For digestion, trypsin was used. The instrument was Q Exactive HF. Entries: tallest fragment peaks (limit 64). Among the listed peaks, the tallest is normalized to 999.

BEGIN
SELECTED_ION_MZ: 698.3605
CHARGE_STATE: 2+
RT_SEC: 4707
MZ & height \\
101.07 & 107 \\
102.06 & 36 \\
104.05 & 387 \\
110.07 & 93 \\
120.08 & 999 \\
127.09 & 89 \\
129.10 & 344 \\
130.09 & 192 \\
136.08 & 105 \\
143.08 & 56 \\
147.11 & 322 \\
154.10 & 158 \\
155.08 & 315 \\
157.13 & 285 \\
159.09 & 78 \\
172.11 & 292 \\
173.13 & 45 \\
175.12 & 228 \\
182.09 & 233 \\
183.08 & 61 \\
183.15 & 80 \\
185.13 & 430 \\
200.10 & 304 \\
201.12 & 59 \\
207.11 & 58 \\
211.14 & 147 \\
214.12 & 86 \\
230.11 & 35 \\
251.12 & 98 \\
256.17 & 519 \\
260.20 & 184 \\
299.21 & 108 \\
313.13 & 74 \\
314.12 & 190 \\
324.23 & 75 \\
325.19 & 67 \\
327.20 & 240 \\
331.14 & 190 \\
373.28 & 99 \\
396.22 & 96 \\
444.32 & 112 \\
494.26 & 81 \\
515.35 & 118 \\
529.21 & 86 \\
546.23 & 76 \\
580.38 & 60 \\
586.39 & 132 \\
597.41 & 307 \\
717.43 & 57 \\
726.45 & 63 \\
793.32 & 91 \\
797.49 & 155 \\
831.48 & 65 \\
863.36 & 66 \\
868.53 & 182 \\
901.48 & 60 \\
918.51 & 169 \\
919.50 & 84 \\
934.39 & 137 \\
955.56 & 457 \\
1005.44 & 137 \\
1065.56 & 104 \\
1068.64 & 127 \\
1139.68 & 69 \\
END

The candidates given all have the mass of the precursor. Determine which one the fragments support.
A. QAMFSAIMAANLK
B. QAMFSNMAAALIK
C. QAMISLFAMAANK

Answer: B
b and y ions matched to peaks: 7 for A, 12 for B and 4 for C.

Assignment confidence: 0.99
Annotated peaks:
147.11: y1 +K
260.20: y2 +I
373.28: y3 +L
444.32: y4 +A
515.35: y5 +A
586.39: y6 +A
717.43: y7 +M
831.48: y8 +N
918.51: y9 +S
1065.56: y10 +F
200.10: b2 +QA
331.14: b3 +M
129.10: y1-H2O
130.09: y1-NH3
901.48: y9-NH3
182.09: b2-H2O
183.08: b2-NH3
313.13: b3-H2O
314.12: b3-NH3
863.36: b8-H2O
934.39: b9-H2O
1005.44: b10-H2O
101.07: a1
172.11: a2
143.08: int AA
157.13: int AL-CO
185.13: int AL
214.12: int AAA
256.17: int AAL
327.20: int AAAL
104.05: imm(M)
120.08: imm(F)